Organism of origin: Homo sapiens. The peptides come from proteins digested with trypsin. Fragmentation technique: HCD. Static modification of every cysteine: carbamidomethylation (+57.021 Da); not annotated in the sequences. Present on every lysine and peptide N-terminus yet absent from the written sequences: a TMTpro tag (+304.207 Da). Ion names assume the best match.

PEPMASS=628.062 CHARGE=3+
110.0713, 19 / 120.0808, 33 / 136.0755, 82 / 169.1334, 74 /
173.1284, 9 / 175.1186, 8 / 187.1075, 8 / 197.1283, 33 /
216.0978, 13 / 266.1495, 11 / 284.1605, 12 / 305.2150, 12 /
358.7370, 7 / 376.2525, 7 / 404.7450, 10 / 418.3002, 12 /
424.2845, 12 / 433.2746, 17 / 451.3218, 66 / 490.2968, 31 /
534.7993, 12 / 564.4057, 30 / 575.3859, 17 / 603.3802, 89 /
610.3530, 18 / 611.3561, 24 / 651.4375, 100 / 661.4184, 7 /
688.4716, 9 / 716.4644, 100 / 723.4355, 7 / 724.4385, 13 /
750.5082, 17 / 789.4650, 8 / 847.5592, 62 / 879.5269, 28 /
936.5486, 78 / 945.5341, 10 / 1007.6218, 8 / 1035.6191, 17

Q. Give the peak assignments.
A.
651.4375 y3
716.4644 b4
603.3802 b3
136.0755 imm(Y)
936.5486 b6
169.1334 internal-VP-CO
451.3218 y1
847.5592 y5
197.1283 internal-VP
490.2968 b2
564.4057 y2
879.5269 b5
750.5082 y4
575.3859 a3
1035.6191 b7
433.2746 b1
284.1605 internal-PVS
424.2845 y5 2+
305.2150 intact tag
266.1495 internal-PVS-H2O
688.4716 a4
1007.6218 a7
187.1075 internal-VS

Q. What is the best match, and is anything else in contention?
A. QGLLYGVPVSLK [very high, 99%]

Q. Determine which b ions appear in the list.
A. b1, b2, b3, b4, b5, b6 and b7.

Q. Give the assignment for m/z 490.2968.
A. It is b2 at m/z 490.2968: the first 2 residues (QG), charge 1+.

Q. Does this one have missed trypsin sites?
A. There are none.

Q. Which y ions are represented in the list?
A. y1, y2, y3, y4 and y5.